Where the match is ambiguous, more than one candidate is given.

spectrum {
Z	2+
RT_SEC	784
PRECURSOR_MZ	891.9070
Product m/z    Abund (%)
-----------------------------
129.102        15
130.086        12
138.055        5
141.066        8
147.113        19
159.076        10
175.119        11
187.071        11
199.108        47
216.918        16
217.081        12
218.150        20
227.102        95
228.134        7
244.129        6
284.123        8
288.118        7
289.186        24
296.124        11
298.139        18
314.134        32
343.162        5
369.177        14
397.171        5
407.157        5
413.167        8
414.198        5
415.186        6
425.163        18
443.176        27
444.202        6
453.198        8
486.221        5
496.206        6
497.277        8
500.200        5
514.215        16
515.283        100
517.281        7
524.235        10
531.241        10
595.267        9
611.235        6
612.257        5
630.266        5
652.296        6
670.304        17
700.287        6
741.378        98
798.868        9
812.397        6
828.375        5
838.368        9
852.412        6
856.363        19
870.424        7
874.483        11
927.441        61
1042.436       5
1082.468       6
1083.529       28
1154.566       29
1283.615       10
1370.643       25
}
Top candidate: GEPESEAK(+27.99)GEPEPEAAK
Match probability: 90%
Other possibilities: none close
Monoisotopic mass: 1781.7956 Da; Intensity explained: 85%; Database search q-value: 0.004; Source protein: Germ cell nuclear acidic protein (Gcna, A0A1D9BZF0); Residues: 335-351; Organism: Mus musculus; Residues the ladder does not order: G1-E2, P11-E12, P13-E14
Assignments: y1-H2O = 129.102 | y1-NH3 = 130.086 | y1 = 147.113 | a2 = 159.076 | b2 = 187.071 | int EP-CO = 199.108 | int ES = 217.081 | y2 = 218.150 | int EP = 227.102 | int AK(+27.99) = 228.134 | b3 = 284.123 | int SEA = 288.118 | y3 = 289.186 | int PES-H2O = 296.124 | int PEA = 298.139 | int PES = 314.134 | int K(+27.99)GE = 343.162 | int PEAA = 369.177 | b4 = 413.167 | int EAK(+27.99)G = 414.198 | int EPES = 443.176 | int EPEP = 453.198 | y5-H2O = 497.277 | b5 = 500.200 | int PESEA = 514.215 | y5 = 515.283 | int PEPEA = 524.235 | b6-H2O = 611.235 | int PESEAK(+27.99) = 670.304 | b7 = 700.287 | y7 = 741.378 | y15++ = 798.868 | a8 = 828.375 | b8-H2O = 838.368 | y8-H2O = 852.412 | b8 = 856.363 | y8 = 870.424 | y9 = 927.441 | b10 = 1042.436 | y10 = 1083.529 | y11 = 1154.566 | y12 = 1283.615 | y13 = 1370.643

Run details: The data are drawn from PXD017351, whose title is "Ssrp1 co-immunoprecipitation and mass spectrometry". Source species: Mus musculus. Experimental condition: strain: E14 embryonic stem cells; material: cells; treatment: control: 3HA tag only (empty pCAG-3HA); extract: anti-HA immunoprecipitation. Enzyme: trypsin. How were the spectra acquired? On Q Exactive, using HCD.